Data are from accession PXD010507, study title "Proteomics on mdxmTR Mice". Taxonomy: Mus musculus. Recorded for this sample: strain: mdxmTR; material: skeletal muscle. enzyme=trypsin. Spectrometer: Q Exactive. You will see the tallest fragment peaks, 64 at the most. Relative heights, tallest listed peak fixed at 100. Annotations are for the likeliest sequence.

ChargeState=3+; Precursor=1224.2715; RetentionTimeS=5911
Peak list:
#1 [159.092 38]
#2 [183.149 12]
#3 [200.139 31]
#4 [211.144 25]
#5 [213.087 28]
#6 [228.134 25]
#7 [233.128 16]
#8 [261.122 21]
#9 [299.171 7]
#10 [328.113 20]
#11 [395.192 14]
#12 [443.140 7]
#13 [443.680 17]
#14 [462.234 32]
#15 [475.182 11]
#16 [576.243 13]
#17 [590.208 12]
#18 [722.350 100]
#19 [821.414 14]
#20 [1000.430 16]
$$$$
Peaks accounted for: 462.234 (y3); 722.350 (y5); 821.414 (y6); 228.134 (b2); 299.171 (b3); 1000.430 (b9); 200.139 (a2); 183.149 (int. PL-CO); 211.144 (int. PL); 213.087 (int. PD); 233.128 (int. PY-CO); 261.122 (int. PY); 328.113 (int. DPD); 443.140 (int. DPDD); 475.182 (int. PDDF); 576.243 (int. PYWE); 159.092 (immonium W)
Match: [Carbamidomethyl]-AVAQDNTENPDLSIIWIDPDDFPLLVPYWEK [35%]